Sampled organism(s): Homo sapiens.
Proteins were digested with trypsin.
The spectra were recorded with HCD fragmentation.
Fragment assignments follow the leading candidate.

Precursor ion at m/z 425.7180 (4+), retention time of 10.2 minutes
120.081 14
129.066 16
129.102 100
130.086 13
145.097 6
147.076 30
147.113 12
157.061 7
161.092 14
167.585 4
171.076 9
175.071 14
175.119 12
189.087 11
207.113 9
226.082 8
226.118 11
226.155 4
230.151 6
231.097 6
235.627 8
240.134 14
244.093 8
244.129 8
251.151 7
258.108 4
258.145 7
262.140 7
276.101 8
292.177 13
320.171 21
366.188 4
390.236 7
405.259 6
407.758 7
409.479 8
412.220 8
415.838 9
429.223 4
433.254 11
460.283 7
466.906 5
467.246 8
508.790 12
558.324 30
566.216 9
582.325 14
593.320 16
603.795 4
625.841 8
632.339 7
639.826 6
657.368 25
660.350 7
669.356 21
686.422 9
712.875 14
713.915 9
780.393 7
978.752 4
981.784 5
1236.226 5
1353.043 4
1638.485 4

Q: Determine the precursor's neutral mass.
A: Result 1698.843 Da; calc: (m/z − 1.00728) × 4.

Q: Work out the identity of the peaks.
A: 147.11 is y1, 262.14 is y2, 390.24 is y3, 558.32 is y5, 686.42 is y6, 407.76 is y7²⁺, 508.79 is y9²⁺, 582.33 is y10²⁺, 625.84 is y11²⁺, 669.36 is y12²⁺, 712.88 is y13²⁺, 189.09 is b2, 129.10 is y1-H2O, 130.09 is y1-NH3, 244.13 is y2-H2O, 660.35 is y12-H2O²⁺, 171.08 is b2-H2O, 258.11 is b3-H2O, 161.09 is a2, 412.22 is PAKD internal, 120.08 is immonium F

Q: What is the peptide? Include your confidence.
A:
- TSSSSSFSDKKPAKDK	99%

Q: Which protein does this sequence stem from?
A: Protein ENL (MLLT1, Q03111), residues 318 to 333.

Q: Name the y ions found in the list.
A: y1, y2, y3, y5, y6, y7, y9, y10, y11, y12 and y13.